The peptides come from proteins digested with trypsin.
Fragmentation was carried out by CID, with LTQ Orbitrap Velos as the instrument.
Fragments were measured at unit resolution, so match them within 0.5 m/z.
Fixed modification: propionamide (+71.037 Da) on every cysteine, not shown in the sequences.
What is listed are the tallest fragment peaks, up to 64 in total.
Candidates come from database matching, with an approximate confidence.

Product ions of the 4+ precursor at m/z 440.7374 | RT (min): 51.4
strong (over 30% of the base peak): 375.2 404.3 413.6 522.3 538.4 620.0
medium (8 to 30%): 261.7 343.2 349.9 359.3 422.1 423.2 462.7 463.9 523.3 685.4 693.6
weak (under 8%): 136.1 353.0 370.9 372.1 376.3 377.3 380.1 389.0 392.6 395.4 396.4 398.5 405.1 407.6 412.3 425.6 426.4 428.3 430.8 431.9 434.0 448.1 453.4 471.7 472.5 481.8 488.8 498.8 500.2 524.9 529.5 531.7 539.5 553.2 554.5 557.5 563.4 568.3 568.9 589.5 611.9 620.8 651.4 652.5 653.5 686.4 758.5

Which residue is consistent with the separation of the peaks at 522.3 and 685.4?
Gap of 163.1 observed, consistent with residue mass 163.1 for tyrosine (Y).

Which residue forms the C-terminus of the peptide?
Lysine, K.

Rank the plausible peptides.
VGVDKKDGYLYFLDK, very high

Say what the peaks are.
- 136.1: Y immonium
- 261.7: y_4^2 or y_2
- 343.2: y_5^2
- 359.3: b_10^3
- 375.2: y_3
- 376.3: y_3 M+1
- 413.6: b_11^3
- 462.7: b_12^3
- 463.9: y_11^3
- 522.3: y_4
- 523.3: y_4 M+1
- 538.4: b_10^2
- 620.0: b_11^2
- 685.4: y_5
- 686.4: y_5 M+1
- 693.6: b_12^2

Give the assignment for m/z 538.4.
The annotation at m/z 538.4 is b_10^2, which stands for the first 10 residues (VGVDKKDGYL), charge 2+.

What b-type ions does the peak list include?
b10, b11 and b12.

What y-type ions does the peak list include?
y3, y4, y5 and y11.